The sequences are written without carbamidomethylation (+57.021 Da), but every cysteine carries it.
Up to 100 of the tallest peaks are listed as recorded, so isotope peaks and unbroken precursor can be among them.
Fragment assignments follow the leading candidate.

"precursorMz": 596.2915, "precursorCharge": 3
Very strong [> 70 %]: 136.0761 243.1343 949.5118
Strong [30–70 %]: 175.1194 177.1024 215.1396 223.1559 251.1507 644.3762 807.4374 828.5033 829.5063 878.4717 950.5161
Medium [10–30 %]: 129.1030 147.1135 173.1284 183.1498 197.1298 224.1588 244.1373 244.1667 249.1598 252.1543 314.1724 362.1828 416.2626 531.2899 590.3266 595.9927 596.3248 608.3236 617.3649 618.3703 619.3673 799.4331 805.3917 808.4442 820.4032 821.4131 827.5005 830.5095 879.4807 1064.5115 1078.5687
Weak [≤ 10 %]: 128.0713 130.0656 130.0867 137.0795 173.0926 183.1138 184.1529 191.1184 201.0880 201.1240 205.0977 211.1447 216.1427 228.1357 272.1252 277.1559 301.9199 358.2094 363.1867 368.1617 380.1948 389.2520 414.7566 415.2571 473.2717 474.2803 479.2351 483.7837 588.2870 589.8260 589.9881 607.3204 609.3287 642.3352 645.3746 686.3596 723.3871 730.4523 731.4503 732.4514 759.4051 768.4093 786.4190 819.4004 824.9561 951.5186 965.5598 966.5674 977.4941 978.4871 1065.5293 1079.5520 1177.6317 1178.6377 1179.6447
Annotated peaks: 147.1135 (y1 +K) | 244.1667 (y2 +P) | 358.2094 (y3 +N) | 642.3352 (y5 +HF) | 805.3917 (y6 +Y) | 977.4941 (y8 +TA) | 1064.5115 (y9 +S) | 205.0977 (b2 +GF) | 368.1617 (b3 +Y) | 129.1030 (y1-H2O) | 130.0867 (y1-NH3) | 588.2870 (y10-NH3 2+) | 177.1024 (a2) | 136.0761 (immonium Y) | 137.0795 (immonium Y 13C)
Peptide: GFYLNQSTAYHFNPK, 95%
Modified residues: none
Share of listed intensity explained: 15%
Cleavages seen: 9 of 14
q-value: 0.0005
Protein: Clustered mitochondria protein homolog (CLUH, O75153)
Residues the ladder does not order: G1-F2, L4-Q6, T8-A9, H11-F12

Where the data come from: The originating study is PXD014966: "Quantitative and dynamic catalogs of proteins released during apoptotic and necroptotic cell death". The sample was taken from Homo sapiens. Recorded for this sample: treatment: vehicle (DMSO); time: 7 h; method: label-free. The protease used was trypsin. Precursor fragmentation: HCD.